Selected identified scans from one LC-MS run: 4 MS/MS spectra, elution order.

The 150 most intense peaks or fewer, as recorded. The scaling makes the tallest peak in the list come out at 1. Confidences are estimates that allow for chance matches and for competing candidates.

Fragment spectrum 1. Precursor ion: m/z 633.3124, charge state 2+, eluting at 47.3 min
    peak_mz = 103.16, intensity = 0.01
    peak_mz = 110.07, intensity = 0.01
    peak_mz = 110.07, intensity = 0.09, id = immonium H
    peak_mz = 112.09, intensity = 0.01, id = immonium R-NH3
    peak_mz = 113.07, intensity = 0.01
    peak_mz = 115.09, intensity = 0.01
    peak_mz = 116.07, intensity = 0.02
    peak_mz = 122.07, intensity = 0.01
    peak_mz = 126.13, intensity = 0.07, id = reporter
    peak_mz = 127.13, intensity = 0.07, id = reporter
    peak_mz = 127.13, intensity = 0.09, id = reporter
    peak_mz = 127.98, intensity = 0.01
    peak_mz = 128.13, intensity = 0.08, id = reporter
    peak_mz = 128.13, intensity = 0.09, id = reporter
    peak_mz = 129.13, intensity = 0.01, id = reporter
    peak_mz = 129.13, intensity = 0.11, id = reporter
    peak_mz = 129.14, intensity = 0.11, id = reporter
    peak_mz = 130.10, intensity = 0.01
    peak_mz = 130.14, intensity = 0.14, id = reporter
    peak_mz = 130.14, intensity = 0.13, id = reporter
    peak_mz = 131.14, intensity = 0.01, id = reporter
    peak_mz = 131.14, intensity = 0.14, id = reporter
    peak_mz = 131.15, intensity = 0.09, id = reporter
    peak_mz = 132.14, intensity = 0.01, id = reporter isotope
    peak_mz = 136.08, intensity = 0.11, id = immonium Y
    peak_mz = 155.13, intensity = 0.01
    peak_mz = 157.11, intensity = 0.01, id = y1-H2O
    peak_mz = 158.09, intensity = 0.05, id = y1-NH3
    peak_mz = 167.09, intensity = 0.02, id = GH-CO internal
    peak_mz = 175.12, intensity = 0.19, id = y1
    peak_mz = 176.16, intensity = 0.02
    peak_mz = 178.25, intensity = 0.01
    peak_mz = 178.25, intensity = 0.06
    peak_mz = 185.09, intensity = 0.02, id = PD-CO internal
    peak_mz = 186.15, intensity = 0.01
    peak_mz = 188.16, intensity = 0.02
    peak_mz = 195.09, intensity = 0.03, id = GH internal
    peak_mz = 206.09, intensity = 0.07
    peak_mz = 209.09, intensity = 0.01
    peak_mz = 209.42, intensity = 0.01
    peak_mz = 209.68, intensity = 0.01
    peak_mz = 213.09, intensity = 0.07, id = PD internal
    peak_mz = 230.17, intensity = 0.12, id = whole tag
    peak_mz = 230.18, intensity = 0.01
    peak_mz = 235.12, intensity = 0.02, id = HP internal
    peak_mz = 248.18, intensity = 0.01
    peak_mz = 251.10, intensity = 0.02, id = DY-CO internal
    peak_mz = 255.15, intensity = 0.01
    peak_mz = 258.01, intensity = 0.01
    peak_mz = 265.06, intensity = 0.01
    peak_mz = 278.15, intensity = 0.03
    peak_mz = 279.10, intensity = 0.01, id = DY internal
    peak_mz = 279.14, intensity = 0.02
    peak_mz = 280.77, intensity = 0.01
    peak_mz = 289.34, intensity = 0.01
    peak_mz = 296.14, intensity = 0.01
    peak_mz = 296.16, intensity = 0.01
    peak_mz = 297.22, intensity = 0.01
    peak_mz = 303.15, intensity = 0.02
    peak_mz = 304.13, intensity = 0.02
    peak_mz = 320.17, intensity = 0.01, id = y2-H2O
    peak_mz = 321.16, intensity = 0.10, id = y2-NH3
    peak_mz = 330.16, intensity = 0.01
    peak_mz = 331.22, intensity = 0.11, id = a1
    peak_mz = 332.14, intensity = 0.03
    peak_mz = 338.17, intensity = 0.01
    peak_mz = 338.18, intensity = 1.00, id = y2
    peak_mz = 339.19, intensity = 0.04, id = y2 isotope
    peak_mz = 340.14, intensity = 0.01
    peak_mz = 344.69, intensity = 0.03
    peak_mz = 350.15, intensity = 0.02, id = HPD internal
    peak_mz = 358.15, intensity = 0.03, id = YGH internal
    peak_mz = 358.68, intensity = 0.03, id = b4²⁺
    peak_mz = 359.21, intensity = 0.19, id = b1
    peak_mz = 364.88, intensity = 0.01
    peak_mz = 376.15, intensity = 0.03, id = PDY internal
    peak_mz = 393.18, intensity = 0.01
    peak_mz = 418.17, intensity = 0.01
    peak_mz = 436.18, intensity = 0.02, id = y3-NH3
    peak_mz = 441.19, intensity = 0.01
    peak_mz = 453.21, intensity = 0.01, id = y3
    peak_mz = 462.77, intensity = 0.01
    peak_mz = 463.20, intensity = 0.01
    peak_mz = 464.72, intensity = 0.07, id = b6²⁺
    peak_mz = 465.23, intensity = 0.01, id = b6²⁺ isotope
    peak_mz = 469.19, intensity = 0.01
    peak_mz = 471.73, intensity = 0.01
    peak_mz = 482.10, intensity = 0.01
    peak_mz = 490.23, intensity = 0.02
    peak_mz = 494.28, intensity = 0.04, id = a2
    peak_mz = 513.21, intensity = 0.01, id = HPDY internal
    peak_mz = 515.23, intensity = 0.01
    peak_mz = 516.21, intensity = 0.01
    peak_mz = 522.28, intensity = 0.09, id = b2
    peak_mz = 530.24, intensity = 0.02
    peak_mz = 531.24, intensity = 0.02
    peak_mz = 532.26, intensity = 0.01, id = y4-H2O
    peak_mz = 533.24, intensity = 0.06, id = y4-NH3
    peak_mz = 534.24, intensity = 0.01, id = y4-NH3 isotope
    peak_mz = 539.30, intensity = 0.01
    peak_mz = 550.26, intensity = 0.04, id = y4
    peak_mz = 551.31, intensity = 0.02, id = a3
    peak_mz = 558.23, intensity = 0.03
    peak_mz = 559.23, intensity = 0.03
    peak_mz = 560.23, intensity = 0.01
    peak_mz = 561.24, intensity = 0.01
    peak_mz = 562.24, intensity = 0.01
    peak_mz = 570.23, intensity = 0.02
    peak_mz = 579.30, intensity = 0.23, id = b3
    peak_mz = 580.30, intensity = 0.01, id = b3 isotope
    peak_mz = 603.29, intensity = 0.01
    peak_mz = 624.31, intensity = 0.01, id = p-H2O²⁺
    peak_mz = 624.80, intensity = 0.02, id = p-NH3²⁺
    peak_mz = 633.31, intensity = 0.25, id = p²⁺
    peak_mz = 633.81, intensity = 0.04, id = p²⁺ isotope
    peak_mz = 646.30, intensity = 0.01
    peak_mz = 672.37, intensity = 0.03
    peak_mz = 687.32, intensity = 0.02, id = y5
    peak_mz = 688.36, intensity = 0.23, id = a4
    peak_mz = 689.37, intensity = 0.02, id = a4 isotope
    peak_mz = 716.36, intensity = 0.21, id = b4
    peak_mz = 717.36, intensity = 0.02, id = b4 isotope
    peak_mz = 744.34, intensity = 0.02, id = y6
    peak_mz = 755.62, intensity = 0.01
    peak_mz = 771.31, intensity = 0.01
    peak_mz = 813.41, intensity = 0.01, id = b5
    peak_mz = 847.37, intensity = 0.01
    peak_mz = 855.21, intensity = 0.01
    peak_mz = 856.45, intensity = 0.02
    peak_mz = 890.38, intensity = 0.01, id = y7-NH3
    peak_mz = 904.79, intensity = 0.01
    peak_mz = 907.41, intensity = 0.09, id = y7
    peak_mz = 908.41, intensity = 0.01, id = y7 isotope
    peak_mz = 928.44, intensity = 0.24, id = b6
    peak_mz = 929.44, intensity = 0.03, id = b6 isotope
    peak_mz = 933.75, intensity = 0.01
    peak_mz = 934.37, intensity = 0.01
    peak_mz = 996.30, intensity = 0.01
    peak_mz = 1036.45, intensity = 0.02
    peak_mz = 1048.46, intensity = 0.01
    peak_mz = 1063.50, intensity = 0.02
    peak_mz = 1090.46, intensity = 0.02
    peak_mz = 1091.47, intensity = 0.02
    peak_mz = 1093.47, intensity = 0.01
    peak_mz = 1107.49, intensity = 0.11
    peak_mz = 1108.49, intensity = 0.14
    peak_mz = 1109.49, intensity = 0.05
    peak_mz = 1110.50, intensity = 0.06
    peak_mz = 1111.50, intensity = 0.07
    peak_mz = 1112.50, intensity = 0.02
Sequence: (tmt)-EYGHPDYR, very high
Modifications: a TMT 6/10/11-plex tag on the N-terminus
Monoisotopic mass: 1264.6039 Da
Explained intensity: 79%
Neutral mass: 1264.610 Da

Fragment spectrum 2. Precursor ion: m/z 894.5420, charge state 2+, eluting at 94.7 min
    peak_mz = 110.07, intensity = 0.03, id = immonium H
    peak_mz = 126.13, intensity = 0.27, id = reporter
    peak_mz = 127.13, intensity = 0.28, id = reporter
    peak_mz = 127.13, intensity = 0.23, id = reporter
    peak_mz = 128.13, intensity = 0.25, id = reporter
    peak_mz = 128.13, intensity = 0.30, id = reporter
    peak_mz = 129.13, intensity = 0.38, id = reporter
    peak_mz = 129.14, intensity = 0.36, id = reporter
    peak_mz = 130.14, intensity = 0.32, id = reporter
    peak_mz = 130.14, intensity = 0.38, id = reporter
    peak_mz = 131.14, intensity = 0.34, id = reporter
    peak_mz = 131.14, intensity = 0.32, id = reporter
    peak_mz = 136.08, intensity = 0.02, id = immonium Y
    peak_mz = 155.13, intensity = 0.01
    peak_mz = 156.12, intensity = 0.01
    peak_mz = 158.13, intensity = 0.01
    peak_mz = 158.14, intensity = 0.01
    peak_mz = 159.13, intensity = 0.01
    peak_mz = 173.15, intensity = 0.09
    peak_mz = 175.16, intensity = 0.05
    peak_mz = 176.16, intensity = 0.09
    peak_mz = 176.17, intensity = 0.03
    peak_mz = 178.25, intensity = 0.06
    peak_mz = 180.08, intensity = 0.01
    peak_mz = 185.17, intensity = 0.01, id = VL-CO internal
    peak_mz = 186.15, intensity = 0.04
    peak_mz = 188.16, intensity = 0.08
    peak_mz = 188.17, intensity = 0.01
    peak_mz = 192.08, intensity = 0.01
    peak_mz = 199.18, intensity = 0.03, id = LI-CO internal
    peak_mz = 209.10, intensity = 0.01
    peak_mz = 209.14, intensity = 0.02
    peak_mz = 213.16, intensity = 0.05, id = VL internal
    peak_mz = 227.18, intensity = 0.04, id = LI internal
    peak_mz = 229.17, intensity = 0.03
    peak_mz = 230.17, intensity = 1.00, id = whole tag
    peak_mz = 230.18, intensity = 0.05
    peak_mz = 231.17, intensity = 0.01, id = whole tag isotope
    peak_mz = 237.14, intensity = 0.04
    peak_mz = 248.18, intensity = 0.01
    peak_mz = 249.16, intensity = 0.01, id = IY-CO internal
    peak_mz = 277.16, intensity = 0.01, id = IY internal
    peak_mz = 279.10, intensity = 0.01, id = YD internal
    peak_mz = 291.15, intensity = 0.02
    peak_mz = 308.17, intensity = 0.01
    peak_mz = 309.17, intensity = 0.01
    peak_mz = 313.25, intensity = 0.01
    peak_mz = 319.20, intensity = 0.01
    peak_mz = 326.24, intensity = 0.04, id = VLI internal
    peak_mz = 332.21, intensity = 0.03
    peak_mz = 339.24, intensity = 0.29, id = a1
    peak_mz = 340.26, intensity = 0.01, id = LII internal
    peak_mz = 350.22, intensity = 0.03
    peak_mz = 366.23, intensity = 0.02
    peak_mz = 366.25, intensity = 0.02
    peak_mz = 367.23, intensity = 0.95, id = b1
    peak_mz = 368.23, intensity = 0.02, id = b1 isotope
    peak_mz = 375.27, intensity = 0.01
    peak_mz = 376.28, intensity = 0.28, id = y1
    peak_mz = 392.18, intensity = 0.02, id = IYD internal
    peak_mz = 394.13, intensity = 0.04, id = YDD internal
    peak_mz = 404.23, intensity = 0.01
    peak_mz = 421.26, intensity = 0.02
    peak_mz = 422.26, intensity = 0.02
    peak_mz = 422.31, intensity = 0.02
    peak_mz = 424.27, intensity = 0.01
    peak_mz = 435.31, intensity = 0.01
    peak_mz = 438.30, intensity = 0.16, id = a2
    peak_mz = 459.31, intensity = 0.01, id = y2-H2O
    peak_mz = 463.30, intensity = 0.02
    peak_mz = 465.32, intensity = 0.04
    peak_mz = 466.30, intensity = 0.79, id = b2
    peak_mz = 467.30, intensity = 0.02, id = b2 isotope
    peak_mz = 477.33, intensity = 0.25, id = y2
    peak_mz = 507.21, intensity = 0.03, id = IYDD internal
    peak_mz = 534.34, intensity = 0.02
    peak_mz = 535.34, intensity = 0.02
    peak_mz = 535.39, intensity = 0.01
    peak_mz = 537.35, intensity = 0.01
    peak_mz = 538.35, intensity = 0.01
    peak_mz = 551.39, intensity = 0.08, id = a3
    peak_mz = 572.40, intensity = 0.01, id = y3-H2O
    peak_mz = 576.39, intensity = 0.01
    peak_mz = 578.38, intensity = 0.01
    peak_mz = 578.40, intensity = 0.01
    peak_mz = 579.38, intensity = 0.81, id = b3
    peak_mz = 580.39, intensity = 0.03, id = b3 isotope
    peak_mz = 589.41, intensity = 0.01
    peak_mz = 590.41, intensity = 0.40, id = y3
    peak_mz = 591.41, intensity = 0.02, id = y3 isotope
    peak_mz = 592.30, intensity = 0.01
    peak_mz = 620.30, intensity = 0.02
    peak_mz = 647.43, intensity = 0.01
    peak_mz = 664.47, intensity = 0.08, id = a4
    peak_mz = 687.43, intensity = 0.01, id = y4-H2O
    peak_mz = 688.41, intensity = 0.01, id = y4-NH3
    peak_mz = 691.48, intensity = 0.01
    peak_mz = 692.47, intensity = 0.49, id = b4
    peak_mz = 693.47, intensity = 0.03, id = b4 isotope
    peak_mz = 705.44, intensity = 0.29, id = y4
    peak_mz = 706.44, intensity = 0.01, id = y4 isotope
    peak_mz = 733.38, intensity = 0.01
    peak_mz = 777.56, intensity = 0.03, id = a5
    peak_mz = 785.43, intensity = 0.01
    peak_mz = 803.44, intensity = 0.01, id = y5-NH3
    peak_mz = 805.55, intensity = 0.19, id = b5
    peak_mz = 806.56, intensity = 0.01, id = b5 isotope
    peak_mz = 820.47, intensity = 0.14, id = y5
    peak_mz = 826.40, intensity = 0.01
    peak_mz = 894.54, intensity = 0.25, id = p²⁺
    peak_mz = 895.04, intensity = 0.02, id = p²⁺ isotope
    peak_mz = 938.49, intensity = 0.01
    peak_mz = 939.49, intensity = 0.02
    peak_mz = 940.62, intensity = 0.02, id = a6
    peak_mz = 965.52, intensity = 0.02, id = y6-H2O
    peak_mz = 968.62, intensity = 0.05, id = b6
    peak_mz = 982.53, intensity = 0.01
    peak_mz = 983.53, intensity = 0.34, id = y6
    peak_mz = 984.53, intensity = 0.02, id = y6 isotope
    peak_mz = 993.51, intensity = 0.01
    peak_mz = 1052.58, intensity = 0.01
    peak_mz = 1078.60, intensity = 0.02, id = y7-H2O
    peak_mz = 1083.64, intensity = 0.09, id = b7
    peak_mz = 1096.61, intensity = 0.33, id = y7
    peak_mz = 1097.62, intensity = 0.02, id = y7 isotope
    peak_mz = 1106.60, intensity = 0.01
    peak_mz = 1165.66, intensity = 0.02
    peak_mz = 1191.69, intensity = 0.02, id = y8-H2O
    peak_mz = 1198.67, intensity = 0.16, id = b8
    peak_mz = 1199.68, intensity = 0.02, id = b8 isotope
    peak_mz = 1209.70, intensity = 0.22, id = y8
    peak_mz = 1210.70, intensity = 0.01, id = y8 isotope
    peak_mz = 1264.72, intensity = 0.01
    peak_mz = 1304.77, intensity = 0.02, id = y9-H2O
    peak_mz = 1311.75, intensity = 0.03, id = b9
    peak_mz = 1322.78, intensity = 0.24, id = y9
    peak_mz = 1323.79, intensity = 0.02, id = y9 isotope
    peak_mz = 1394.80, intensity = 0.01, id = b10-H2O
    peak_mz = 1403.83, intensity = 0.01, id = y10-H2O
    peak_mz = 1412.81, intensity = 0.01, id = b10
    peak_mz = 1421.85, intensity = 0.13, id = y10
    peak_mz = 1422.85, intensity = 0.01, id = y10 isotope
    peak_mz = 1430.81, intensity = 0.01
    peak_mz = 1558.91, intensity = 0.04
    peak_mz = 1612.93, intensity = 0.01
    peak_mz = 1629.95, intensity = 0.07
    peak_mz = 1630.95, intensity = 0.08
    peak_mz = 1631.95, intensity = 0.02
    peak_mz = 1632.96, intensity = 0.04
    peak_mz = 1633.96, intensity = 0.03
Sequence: (tmt)-HVLIIYDDLTK(tmt), very high
Modifications: a TMT 6/10/11-plex tag on the N-terminus and a TMT 6/10/11-plex tag on K11
Monoisotopic mass: 1787.0599 Da
Explained intensity: 88%
Neutral mass: 1787.069 Da

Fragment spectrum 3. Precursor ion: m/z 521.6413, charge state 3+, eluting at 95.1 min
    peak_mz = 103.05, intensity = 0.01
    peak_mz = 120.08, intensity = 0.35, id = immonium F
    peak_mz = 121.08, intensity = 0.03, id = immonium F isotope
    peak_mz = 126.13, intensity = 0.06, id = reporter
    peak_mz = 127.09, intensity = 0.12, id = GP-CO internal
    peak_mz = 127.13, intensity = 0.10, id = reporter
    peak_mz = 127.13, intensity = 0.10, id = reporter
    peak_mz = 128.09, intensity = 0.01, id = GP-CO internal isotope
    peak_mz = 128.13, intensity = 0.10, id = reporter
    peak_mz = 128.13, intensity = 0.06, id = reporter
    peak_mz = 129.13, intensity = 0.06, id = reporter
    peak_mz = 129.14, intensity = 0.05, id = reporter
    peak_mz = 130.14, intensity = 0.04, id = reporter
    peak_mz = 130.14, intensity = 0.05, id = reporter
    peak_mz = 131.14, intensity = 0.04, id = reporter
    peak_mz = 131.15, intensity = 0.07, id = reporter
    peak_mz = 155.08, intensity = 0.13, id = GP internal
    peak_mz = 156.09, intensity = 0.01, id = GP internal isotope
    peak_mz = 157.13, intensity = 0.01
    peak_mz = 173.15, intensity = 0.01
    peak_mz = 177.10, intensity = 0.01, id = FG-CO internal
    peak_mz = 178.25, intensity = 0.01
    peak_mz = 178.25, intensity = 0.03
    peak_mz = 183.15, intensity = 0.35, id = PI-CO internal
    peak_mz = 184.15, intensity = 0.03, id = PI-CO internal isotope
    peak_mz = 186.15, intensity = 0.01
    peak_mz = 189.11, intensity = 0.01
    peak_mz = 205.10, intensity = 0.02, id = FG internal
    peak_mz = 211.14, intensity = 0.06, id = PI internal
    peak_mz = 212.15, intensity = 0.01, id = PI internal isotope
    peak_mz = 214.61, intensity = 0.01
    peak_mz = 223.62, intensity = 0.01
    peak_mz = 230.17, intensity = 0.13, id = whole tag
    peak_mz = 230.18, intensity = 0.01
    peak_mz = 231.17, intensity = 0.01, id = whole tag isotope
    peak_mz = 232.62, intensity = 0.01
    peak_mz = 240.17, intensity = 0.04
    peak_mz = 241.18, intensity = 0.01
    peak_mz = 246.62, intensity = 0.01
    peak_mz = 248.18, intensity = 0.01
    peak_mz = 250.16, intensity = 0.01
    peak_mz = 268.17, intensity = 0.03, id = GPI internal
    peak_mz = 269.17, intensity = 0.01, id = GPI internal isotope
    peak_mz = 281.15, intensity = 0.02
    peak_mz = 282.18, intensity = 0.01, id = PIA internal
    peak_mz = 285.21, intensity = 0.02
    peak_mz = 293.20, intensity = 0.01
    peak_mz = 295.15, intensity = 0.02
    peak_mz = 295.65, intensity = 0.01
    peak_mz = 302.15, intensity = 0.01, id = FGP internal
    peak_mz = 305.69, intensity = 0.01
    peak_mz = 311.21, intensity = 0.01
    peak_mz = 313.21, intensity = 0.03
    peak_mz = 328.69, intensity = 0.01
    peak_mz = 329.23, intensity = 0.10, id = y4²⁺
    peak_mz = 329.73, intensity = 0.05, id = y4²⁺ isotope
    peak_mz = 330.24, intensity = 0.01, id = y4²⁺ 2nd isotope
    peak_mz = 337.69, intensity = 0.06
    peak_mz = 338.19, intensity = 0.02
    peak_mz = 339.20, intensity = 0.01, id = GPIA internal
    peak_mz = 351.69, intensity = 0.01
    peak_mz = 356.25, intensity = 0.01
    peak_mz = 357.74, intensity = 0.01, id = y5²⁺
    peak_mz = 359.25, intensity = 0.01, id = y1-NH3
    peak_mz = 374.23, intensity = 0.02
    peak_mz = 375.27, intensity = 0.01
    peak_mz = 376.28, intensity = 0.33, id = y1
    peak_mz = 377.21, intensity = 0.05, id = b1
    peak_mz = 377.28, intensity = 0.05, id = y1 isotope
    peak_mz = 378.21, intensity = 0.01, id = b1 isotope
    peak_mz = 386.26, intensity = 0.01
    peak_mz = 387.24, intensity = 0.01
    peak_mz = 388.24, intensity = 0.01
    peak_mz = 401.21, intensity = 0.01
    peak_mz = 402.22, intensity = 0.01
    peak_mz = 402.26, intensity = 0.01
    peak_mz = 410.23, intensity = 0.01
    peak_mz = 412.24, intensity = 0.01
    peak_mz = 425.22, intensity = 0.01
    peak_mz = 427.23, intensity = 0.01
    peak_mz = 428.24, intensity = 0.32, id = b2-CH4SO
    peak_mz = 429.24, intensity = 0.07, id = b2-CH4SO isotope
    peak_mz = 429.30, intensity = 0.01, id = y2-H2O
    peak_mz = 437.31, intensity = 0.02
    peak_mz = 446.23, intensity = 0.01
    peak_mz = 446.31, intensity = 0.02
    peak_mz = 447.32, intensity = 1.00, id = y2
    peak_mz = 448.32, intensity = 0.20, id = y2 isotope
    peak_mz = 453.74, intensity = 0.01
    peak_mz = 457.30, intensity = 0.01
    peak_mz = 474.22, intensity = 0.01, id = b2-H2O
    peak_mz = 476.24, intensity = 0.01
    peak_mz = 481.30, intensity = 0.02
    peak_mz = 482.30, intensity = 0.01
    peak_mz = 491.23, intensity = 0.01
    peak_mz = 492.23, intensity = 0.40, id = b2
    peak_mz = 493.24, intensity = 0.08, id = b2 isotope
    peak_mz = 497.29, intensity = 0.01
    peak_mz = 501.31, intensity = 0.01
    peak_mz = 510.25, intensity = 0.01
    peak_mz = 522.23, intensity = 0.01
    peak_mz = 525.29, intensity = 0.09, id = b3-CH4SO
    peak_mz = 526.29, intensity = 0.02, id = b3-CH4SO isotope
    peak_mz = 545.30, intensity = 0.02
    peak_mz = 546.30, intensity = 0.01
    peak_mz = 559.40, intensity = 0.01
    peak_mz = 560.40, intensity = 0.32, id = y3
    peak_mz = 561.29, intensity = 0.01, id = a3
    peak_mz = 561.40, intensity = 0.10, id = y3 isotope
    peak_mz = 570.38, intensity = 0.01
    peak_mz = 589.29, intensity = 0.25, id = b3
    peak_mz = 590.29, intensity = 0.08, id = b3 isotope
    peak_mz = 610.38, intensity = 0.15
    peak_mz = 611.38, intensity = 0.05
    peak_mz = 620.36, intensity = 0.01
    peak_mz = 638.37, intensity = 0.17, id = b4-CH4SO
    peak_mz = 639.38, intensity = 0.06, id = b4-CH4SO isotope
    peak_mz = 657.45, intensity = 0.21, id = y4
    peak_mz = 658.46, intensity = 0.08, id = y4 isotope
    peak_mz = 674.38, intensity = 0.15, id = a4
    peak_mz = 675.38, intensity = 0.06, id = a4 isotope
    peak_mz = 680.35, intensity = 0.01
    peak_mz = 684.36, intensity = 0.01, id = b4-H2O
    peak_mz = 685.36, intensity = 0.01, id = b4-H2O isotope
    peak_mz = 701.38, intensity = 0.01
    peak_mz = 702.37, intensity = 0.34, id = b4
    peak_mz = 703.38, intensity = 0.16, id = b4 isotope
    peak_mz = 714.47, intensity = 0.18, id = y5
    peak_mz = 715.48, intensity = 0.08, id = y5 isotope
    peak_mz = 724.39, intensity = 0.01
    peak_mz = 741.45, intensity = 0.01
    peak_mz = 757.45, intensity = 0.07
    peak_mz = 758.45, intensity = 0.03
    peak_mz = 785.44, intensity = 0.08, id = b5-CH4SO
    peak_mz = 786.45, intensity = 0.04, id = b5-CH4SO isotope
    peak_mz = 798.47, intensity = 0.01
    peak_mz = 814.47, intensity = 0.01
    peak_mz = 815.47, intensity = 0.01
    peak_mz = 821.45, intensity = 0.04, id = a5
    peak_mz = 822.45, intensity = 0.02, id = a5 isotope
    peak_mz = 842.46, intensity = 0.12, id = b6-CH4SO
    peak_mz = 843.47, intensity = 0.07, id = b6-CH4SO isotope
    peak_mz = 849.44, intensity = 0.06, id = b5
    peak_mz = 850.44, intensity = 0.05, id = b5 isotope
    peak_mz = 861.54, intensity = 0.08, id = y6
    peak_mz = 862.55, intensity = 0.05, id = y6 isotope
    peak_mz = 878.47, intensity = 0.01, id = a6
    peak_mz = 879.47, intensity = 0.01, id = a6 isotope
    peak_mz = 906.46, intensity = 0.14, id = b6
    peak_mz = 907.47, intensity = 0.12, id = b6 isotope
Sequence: (tmt)-M(ox)DPIFGPIAK(tmt), very high
Modifications: a TMT 6/10/11-plex tag on the N-terminus, oxidation on M1 and a TMT 6/10/11-plex tag on K10
Monoisotopic mass: 1561.8944 Da
Explained intensity: 89%
Neutral mass: 1561.902 Da

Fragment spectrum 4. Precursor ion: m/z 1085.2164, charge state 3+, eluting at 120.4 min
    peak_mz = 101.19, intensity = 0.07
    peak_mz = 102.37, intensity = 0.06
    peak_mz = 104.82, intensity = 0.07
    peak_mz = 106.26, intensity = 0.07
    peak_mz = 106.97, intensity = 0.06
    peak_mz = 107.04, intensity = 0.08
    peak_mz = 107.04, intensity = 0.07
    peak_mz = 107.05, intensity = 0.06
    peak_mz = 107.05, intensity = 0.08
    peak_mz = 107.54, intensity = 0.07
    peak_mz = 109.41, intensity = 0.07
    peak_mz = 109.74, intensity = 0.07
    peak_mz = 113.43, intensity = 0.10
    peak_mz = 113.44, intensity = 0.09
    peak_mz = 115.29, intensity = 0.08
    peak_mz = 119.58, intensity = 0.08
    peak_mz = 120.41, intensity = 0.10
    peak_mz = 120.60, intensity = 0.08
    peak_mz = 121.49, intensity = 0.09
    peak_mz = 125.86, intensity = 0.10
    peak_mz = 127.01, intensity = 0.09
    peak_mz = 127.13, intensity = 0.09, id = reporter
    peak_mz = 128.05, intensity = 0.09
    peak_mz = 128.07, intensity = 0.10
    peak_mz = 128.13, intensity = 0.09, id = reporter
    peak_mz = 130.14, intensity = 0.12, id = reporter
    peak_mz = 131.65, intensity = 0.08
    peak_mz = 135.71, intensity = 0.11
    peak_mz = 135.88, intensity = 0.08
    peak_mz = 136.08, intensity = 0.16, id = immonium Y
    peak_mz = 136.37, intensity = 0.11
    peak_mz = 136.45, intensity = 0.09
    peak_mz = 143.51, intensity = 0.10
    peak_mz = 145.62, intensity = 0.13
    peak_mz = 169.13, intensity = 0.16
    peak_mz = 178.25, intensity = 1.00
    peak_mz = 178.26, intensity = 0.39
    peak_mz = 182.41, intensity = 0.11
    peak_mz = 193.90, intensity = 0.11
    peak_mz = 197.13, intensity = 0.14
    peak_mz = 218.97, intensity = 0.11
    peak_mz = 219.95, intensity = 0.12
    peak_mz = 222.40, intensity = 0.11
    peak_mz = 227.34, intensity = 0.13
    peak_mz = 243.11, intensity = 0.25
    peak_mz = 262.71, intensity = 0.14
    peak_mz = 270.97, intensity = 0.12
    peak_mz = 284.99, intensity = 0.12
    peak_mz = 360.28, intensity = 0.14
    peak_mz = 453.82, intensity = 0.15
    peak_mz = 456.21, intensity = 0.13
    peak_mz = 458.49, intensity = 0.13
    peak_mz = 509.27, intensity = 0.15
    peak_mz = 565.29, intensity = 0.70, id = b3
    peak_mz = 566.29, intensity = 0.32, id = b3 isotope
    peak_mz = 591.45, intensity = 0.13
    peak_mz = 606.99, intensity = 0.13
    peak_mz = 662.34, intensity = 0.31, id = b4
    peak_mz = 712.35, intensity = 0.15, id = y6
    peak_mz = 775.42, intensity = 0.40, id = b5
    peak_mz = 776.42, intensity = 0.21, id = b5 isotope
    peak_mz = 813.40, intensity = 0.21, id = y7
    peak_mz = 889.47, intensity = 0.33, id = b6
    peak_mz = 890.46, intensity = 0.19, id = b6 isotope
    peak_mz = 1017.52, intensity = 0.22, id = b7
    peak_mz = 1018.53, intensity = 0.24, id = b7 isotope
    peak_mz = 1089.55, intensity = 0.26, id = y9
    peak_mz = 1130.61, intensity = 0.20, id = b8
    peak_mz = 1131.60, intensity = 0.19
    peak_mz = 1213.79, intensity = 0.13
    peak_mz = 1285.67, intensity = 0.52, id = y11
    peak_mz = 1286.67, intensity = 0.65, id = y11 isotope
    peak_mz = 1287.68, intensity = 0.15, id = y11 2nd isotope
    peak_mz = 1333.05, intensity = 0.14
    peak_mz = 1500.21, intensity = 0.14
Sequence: (tmt)-GYDPINQLVGYLM(ox)SGDPVYITSHNQAR, high
Modifications: a TMT 6/10/11-plex tag on the N-terminus and oxidation on M13
Monoisotopic mass: 3252.6077 Da
Explained intensity: 44%
Neutral mass: 3252.627 Da

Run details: Species of origin: Desulfitobacterium hafniense DCB-2. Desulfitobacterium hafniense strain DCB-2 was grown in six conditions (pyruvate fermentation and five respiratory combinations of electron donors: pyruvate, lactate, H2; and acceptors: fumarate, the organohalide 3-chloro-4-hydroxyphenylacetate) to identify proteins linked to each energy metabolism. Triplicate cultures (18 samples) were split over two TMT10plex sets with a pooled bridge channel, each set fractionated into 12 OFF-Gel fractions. Cell pellets sonicated, SDS-solubilised, FASP digestion with Lys-C/trypsin, TMT10plex labelling, pooled, OFF-Gel fractionation into 12 fractions; nano RP C18 LC on Orbitrap Fusion Lumos, top-speed DDA with HCD. The sample: strain: DCB-2; material: cells; extract: OFF-Gel peptide fraction; fraction: 04. Enzymatic digestion was performed using trypsin. For these measurements the instrument was Orbitrap Fusion Lumos and fragmentation was done by HCD.